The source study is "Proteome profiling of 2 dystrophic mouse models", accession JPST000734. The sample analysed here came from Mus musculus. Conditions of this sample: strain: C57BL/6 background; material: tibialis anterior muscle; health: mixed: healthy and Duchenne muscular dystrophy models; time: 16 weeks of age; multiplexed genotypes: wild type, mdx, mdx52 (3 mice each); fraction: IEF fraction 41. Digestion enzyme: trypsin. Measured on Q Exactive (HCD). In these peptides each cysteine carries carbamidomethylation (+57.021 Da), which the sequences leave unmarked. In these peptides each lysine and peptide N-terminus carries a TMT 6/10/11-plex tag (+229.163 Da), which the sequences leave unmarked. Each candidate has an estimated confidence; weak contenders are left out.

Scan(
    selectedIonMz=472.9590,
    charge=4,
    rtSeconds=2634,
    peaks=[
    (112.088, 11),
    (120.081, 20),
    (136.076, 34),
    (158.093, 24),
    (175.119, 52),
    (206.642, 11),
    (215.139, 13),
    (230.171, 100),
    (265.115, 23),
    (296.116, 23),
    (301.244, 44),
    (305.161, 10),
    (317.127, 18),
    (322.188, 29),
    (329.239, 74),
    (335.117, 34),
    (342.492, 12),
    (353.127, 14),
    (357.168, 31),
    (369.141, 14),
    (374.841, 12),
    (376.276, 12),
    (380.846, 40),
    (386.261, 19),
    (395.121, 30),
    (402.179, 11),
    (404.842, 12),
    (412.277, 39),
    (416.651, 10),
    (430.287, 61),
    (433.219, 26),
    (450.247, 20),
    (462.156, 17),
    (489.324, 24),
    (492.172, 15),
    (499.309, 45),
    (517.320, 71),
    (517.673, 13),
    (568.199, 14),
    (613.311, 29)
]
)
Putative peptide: VTSLM[Oxidation]EGCDYQFR and a calcium ion in place of two protons (+37.947 Da), position not fixed by the fragments
Match confidence: 90%
Runners-up: none
Protein match: Titin (Ttn, A2ASS6)
Species: Mus musculus
Neutral mass: 1887.807 Da
Assigned peaks:
ion	m/z
whole tag	230.171
b1	329.239
b3	517.320
b2	430.287
y1	175.119
b3-H2O	499.309
a1	301.244
b2-H2O	412.277
Y immonium	136.076
y2	322.188
y4	613.311
y3-NH3	433.219
y1-NH3	158.093
a3	489.324
y3	450.247
F immonium	120.081
y7++	492.172
R-NH3 immonium	112.088
y2-NH3	305.161